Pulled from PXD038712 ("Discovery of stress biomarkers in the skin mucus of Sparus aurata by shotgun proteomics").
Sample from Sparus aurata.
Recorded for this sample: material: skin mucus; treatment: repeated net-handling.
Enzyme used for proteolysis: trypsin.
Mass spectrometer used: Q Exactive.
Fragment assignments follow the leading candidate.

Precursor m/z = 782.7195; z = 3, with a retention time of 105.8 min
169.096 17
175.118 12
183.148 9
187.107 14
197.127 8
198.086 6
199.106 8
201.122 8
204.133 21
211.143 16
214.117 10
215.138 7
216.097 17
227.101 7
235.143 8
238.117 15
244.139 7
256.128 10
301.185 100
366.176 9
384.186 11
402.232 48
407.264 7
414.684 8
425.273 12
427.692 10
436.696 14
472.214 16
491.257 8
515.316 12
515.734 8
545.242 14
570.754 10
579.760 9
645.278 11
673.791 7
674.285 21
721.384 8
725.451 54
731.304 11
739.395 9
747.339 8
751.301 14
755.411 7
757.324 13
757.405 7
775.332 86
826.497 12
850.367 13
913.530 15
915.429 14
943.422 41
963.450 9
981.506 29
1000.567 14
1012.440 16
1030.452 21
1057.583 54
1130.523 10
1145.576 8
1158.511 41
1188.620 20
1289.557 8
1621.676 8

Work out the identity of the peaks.
204.13 y2; 301.19 y3; 402.23 y4; 515.32 y5; 725.45 y7; 826.50 y8; 913.53 y9; 1000.57 y10; 1057.58 y11; 1188.62 y12; 244.14 b2; 545.24 b4; 674.29 b5; 775.33 b6; 436.70 b7++; 943.42 b8; 472.21 b8++; 1030.45 b9; 515.73 b9++; 1158.51 b10; 579.76 b10++; 1289.56 b11; 645.28 b11++; 673.79 b12++; 1621.68 b15; 187.11 y2-NH3; 757.32 b6-H2O; 427.69 b7-H2O++; 1012.44 b9-H2O; 570.75 b10-H2O++; 747.34 a6; 915.43 a8; 1130.52 a10; 169.10 int. PA; 183.15 int. PL-CO; 197.13 int. LT-H2O; 198.09 int. SQ-H2O; 199.11 int. TP; 211.14 int. PL; 215.14 int. LT; 216.10 int. SQ; 238.12 int. PAS-H2O; 256.13 int. PAS; 384.19 int. PASQ; 425.27 int. TPLL

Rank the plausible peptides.
SRWDETPASQMGSSTPLLTPGK (prob. 0.99)

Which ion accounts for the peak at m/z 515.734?
The peak at m/z 515.734 is b9++: the first 9 residues (SRWDETPAS), charge 2+.

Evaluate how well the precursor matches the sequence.
Expected m/z 782.7180; deviation +1.9 ppm.